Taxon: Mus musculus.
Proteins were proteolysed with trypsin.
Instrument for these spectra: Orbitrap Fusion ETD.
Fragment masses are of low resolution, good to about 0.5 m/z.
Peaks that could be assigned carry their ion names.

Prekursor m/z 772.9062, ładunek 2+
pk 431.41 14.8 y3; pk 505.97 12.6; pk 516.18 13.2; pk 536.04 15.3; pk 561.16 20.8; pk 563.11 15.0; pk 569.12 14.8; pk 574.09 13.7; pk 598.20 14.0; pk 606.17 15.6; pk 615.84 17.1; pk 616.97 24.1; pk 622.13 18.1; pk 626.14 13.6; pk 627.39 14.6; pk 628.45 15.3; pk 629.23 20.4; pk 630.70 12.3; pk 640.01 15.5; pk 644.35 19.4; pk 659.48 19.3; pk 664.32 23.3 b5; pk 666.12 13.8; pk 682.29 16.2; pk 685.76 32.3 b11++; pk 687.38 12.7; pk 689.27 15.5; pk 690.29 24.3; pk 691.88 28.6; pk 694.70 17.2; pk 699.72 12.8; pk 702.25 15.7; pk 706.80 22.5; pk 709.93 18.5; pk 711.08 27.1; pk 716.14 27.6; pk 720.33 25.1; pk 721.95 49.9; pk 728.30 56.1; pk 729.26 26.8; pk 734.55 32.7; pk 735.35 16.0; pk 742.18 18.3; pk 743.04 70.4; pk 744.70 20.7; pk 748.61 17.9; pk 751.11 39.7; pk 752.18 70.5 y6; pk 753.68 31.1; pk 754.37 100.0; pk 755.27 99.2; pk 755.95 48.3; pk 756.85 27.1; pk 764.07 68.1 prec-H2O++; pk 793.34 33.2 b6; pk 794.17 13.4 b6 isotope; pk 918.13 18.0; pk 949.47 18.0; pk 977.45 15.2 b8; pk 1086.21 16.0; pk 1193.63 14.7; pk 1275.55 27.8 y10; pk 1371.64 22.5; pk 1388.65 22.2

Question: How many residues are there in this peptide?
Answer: It contains 12 residues.

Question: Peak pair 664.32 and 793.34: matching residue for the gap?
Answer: Observed difference: 129.02. Matching residue: glutamate (E). Residue mass: 129.04.

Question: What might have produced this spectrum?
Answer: LREHQEALHQQR
Match probability: 99%